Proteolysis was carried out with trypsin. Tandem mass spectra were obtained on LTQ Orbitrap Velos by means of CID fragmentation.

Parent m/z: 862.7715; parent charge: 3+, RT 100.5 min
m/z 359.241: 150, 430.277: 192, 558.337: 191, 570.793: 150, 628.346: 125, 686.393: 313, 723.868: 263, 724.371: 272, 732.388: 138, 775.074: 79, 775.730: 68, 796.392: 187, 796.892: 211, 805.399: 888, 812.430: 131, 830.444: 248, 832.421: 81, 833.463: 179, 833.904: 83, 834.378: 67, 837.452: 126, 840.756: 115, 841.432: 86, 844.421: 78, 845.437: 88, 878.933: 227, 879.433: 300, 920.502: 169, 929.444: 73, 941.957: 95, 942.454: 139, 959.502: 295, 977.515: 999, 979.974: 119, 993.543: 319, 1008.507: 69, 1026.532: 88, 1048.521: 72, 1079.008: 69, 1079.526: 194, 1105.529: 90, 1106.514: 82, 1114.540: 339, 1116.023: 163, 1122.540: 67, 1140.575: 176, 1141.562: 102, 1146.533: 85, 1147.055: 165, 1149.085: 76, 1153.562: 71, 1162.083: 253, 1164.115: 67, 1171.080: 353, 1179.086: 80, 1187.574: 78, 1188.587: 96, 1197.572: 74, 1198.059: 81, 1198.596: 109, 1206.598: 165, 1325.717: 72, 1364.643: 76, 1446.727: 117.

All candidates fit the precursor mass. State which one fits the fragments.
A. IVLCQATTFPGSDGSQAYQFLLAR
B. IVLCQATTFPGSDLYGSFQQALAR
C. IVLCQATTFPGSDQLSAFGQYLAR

Choice B (IVLCQATTFPGSDLYGSFQQALAR). How many b and y ions does each candidate match? 10 for A, 18 for B and 10 for C.

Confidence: 0.99
Peak labels: 977.515: b9; 805.399: y15^2; 686.393: y6; 879.433: y16^2 13C; 959.502: b9-H2O; 830.444: b8; 878.933: y16^2; 796.892: y15-NH3^2; 1079.526: y20^2; 430.277: y4; 558.337: y5; 796.392: y15-H2O^2; 833.463: y7; 1140.575: y10; 920.502: y8; 359.241: y3; 570.793: y10^2; 812.430: b8-H2O; 628.346: b6; 979.974: y18^2; 1446.727: b14; 1187.574: y22^2; 929.444: y17^2